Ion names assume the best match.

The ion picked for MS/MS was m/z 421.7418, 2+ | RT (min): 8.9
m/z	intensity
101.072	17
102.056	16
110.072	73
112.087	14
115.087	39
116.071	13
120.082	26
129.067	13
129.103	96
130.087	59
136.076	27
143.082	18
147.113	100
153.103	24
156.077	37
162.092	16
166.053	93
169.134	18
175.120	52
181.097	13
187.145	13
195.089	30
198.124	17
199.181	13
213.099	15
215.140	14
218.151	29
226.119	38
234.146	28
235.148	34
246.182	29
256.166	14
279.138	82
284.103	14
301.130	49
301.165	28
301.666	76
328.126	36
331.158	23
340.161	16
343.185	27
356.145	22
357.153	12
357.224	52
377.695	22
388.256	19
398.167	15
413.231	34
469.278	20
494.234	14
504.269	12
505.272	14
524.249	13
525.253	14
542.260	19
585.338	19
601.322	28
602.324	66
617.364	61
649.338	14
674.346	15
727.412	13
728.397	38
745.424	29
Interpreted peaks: 147.11 is y1 +K | 218.15 is y2 +A | 388.26 is y4 +GL | 617.36 is y6 +TQ | 745.42 is y7 +Q | 226.12 is b2 +PQ | 129.10 is y1-H2O | 130.09 is y1-NH3 | 727.41 is y7-H2O | 728.40 is y7-NH3 | 494.23 is b5-H2O | 198.12 is a2 | 413.23 is prec-NH3^2 | 101.07 is imm(Q)
Candidate: PQTQGLAK
Estimated probability: 99%
PTMs: none
Chemical formula: C36H63N11O12
Calculated monoisotopic mass: 841.4658 Da
Precursor mass error: +3.9 ppm
Share of listed intensity explained: 29%
Bond coverage: 5 of 7
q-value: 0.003
Stretches of unproven order: T3-Q4, G5-L6

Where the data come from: Source species: Homo sapiens. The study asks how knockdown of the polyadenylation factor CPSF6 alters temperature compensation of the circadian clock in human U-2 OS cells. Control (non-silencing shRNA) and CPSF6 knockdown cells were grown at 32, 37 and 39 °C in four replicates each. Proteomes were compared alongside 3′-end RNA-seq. Recorded for this sample: strain: U-2 OS; material: cells. Proteins were proteolysed with trypsin. For these measurements the instrument was Q Exactive HF and fragmentation was done by HCD.